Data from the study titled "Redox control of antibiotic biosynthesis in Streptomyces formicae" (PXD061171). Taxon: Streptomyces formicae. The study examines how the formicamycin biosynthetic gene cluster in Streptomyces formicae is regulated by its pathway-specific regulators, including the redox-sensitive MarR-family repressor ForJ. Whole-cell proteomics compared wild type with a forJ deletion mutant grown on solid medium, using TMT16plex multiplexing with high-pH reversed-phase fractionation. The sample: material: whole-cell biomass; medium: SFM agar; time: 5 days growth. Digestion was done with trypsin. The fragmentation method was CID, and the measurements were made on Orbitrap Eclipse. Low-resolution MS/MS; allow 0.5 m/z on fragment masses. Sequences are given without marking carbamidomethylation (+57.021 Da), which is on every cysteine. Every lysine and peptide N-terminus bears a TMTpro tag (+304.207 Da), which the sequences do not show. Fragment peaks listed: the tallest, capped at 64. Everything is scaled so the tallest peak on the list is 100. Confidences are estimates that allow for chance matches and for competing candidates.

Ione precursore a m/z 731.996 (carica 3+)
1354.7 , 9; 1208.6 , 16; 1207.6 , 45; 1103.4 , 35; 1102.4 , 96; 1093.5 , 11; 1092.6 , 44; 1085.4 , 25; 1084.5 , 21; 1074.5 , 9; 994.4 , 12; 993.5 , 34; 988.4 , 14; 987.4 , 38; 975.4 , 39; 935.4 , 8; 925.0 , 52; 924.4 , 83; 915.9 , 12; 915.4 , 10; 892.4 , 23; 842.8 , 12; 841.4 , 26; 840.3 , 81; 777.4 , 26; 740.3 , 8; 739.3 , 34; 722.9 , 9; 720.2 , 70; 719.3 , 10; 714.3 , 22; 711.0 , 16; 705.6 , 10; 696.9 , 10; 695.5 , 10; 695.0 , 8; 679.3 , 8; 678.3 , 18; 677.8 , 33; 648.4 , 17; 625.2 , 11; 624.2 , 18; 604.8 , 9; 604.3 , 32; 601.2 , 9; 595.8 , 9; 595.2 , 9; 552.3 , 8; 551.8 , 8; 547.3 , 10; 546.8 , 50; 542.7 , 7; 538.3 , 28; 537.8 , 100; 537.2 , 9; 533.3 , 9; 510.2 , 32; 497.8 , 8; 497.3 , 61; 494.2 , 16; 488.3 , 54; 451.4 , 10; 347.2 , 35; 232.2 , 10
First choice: DIDEDTVDFTDNYDGR
Conf.: very high
Share of listed intensity explained: 67%
Source protein: DNA gyrase subunit A (gyrA, A0A291QC50)
Organism: Streptomyces formicae
Fragment assignments:
1354.7 , 9 <b9>; 1208.6 , 16 <b8 M+1>; 1207.6 , 45 <b8>; 1103.4 , 35 <y9 M+1>; 1102.4 , 96 <y9>; 1093.5 , 11 <b7 M+1>; 1092.6 , 44 <b7>; 1085.4 , 25 <y9-NH3>; 1084.5 , 21 <?>; 1074.5 , 9 <b7-H2O>; 994.4 , 12 <b6 M+1>; 993.5 , 34 <b6>; 988.4 , 14 <y8 M+1>; 987.4 , 38 <y8>; 975.4 , 39 <b6-H2O>; 935.4 , 8 <?>; 925.0 , 52 <?>; 924.4 , 83 <b13 2+>; 915.9 , 12 <?>; 915.4 , 10 <b13-H2O 2+>; 892.4 , 23 <b5>; 842.8 , 12 <b12 2+>; 841.4 , 26 <y7 M+1>; 840.3 , 81 <y7>; 777.4 , 26 <b4>; 740.3 , 8 <y6 M+1>; 739.3 , 34 <y6>; 722.9 , 9 <?>; 720.2 , 70 <?>; 719.3 , 10 <b10-H2O 2+>; 714.3 , 22 <?>; 711.0 , 16 <?>; 705.6 , 10 <?>; 696.9 , 10 <?>; 695.5 , 10 <?>; 695.0 , 8 <?>; 679.3 , 8 <?>; 678.3 , 18 <?>; 677.8 , 33 <b9 2+>; 648.4 , 17 <b3>; 625.2 , 11 <?>; 624.2 , 18 <y5>; 604.8 , 9 <?>; 604.3 , 32 <b8 2+>; 601.2 , 9 <y10 2+>; 595.8 , 9 <?>; 595.2 , 9 <?>; 552.3 , 8 <?>; 551.8 , 8 <y9 2+>; 547.3 , 10 <?>; 546.8 , 50 <b7 2+>; 542.7 , 7 <y9-H2O 2+>; 538.3 , 28 <?>; 537.8 , 100 <?>; 537.2 , 9 <?>; 533.3 , 9 <b2>; 510.2 , 32 <y4>; 497.8 , 8 <?>; 497.3 , 61 <b6 2+>; 494.2 , 16 <y8 2+>; 488.3 , 54 <?>; 451.4 , 10 <?>; 347.2 , 35 <y3>; 232.2 , 10 <y2>